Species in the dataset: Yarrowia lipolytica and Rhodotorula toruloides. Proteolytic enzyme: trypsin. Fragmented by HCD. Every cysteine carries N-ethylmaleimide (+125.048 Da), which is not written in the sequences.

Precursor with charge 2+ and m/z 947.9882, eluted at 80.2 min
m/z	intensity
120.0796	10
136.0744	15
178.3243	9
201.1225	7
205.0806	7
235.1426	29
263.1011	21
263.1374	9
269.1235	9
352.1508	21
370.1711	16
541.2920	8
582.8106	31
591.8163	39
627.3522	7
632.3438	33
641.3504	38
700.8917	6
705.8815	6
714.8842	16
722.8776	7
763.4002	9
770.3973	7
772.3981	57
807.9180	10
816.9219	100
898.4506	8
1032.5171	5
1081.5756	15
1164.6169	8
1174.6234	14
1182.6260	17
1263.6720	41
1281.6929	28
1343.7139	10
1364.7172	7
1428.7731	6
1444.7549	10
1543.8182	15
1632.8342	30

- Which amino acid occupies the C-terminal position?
  Alanine [A].

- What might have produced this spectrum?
  VYPGNTPFRPTITVFDA
Estimated confidence: 99%

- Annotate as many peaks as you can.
  - y15(2+), 816.9219
- y11, 1263.6720
- y11(2+), 632.3438
- y15, 1632.8342
- a2, 235.1426
- int(FD), 263.1011
- y3, 352.1508
- int(PGNT), 370.1711
- imm Y, 136.0744
- b14, 1543.8182
- y15-H2O(2+), 807.9180
- imm F, 120.0796
- b12, 1343.7139
- b13, 1444.7549
- int(PGN), 269.1235
- b2, 263.1374
- b14-H2O(2+), 763.4002
- y16(2+), 898.4506
- int(TV), 201.1225
- y12, 1364.7172
- y2, 205.0806
- b13(2+), 722.8776
- b9, 1032.5171

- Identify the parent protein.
  BY PROTMAP: gi|472585139|gb|EMS22705.1| Rgp1 family protein [Rhodosporidium toruloides NP11] gi|647400096|emb|CDR45202.1| RHTO0S10e06722g1_1 [Rhodosporidium toruloides] (FGENESH: predicted gene_6.125, A0A0K3CFK7, Rhodotorula toruloides), residues 1091 to 1107; the same sequence is also encoded elsewhere (other genes: 3).

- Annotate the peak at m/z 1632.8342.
  Ion y15 is the peak at m/z 1632.8342: the last 15 residues (PGNTPFRPTITVFDA), charge 1+.

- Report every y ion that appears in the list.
  y2, y3, y11, y12, y15 and y16.

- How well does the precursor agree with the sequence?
  By calculation the m/z is 947.9885, which means an error of -0.3 ppm.